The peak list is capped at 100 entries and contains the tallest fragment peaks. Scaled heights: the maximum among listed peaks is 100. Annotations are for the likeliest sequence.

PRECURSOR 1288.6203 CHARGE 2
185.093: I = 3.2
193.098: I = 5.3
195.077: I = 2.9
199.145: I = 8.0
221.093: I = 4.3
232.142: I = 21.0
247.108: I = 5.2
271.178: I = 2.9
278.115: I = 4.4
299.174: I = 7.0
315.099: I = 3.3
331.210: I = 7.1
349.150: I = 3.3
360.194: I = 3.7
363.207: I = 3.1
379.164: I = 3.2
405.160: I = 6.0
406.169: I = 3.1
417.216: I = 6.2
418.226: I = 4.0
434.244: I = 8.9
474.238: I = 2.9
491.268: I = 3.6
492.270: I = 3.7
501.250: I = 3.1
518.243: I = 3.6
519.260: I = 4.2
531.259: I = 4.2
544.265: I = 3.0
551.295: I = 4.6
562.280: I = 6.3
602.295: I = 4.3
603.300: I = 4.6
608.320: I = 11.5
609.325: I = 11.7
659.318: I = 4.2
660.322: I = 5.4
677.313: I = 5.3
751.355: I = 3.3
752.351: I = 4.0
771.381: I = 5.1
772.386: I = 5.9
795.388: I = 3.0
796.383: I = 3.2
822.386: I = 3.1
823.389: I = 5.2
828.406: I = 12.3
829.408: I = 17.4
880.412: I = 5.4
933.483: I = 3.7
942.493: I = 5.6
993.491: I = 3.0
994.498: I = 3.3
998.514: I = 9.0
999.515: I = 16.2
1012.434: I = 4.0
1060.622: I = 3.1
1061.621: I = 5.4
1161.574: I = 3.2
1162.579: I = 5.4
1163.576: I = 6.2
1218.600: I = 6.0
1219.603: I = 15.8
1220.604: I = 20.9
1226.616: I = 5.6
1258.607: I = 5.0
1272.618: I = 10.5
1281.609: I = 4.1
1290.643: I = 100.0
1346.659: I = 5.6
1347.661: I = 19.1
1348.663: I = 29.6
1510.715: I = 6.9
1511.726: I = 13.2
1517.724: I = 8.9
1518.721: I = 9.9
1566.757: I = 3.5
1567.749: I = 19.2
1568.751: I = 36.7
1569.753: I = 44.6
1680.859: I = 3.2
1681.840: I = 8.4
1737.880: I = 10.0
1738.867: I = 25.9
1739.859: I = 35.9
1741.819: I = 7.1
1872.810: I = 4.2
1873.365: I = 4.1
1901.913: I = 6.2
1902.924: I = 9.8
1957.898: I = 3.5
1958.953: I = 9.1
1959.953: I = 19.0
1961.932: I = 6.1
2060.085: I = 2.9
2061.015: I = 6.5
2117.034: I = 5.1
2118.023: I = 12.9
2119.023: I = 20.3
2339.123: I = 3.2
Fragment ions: 232.142: y2+ +GR, 331.210: y3+ +V, 551.295: y5+ +GY, 608.320: y6+ +G, 771.381: y7+ +Y, 828.406: y8+ +G, 998.514: y10+ +GL, 1161.574: y11+ +Y, 1218.600: y12+ +G, 1346.659: y14+ +GA, 1566.757: y16+ +GY, 299.174: b4+, 519.260: b6+ +YG, 1272.618: y13-NH3+, 501.250: b6-H2O+, 602.295: b7-H2O+, 659.318: b8-H2O+, 822.386: b9-H2O+, 271.178: a4+, 491.268: a6+
Shortlist:
#1 AGLGYGTGYGLGYGAGYGLGYGGYVGR (90%)
Modified residues: none; Elemental formula: C119H166N30O35; Theoretical neutral mass: 2575.2132 Da; Backbone bonds with an ion: 13 of 26; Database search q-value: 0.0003; Source protein: Chorion early-middle B (BmCho-125, A0A0K2S326); Position in protein: 132-158; Neutral mass: 2575.226 Da

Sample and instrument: Species: Bombyx mori. Sample conditions: material: whole animal; time: egg, freshly laid (white); stage: egg. Peptides were generated by digestion with trypsin. MS2 spectra: HCD, acquired on Orbitrap Exploris 480.